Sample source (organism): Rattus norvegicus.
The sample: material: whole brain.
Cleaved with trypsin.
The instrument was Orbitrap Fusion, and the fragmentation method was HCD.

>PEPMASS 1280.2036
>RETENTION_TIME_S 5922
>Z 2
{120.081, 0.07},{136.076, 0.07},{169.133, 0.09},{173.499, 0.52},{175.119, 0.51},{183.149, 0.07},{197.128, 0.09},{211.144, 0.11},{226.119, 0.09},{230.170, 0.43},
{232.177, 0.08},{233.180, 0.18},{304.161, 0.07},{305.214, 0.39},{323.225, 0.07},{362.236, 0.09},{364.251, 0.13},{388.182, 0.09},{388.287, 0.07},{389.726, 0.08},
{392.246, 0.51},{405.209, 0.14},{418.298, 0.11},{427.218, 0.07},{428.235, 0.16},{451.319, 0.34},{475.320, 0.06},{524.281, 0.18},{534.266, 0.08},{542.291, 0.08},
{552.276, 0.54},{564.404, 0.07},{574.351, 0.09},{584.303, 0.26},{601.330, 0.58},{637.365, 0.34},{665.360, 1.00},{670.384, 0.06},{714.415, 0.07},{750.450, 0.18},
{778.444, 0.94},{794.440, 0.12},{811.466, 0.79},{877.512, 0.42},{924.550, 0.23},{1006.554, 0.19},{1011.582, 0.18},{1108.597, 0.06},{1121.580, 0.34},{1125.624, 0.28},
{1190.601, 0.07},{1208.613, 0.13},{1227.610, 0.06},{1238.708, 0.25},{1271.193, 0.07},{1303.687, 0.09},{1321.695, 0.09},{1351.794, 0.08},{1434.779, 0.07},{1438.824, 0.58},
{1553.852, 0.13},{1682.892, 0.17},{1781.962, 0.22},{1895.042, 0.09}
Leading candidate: [TMTpro]-SC[Carbamidomethyl]LIVEDSLLNSLPLPVTER 0.99
Mods: a TMTpro tag on the N-terminus and carbamidomethylation on C2
Error: -0.9 ppm
Bonds covered: 18 of 19
Precursor neutral mass: 2558.393 Da
Order not shown by the fragments: P16-V17
What each peak is: int. PV-CO = 169.13, y1 = 175.12, int. LP-CO = 183.15, int. PV = 197.13, int. LP = 211.14, y2 = 304.16, cleaved tag = 305.21, a1 = 364.25, y3-NH3 = 388.18, b1 = 392.25, y3 = 405.21, int. PVTE = 427.22, a2 = 524.28, b2-H2O = 534.27, b2 = 552.28, y5-NH3 = 584.30, y5 = 601.33, a3 = 637.37, b3 = 665.36, y6 = 714.42, a4 = 750.45, b4 = 778.44, y7-NH3 = 794.44, y7 = 811.47, b5 = 877.51, y8 = 924.55, b6 = 1006.55, y9 = 1011.58, y10-NH3 = 1108.60, b7 = 1121.58, y10 = 1125.62, b8-H2O = 1190.60, b8 = 1208.61, y11 = 1238.71, p-H2O++ = 1271.19, b9-H2O = 1303.69, b9 = 1321.70, y12 = 1351.79, b10 = 1434.78, y13 = 1438.82, y14 = 1553.85, y15 = 1682.89, y16 = 1781.96, y17 = 1895.04